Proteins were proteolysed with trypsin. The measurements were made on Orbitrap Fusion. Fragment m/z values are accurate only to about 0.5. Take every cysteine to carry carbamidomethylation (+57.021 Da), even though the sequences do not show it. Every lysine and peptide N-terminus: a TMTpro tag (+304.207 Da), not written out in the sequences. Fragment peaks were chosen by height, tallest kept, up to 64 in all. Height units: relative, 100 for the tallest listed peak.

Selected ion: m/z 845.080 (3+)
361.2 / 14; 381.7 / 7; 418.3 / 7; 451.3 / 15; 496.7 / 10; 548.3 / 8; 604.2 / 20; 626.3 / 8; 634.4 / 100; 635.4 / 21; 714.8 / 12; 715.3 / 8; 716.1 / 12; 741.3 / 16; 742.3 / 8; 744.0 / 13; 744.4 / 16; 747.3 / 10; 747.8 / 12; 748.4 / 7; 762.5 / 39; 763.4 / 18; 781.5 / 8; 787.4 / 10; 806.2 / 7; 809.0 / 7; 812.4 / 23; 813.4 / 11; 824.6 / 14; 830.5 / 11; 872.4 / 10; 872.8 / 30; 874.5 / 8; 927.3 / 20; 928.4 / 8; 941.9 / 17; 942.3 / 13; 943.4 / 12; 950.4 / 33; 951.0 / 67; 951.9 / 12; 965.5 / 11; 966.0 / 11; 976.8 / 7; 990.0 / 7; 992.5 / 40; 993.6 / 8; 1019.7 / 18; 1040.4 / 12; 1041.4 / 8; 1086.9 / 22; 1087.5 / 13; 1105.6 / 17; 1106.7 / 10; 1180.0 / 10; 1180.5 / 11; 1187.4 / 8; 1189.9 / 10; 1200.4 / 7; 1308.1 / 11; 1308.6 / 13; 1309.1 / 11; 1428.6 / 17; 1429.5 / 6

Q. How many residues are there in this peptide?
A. The peptide has 18 residues.

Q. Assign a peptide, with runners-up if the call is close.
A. ITDPNFINNCLDAHNEWR
Certainty: 99%

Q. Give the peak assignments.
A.
361.2,y2
418.3,b1
604.2,y4
634.4,b3
635.4,b3+i
714.8,y11²⁺
741.3,y5
742.3,y5+i
747.8,b10²⁺
762.5,y12-H2O²⁺
812.4,y6
813.4,y6+i
927.3,y7
928.4,y7+i
950.4,y15²⁺
965.5,b14²⁺
992.5,b6
993.6,b6+i
1040.4,y8
1041.4,y8+i
1086.9,b16²⁺
1105.6,b7
1106.7,b7+i
1180.5,b17²⁺
1200.4,y9
1428.6,y11
1429.5,y11+i

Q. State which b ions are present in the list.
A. b1, b3, b6, b7, b10, b14, b16 and b17.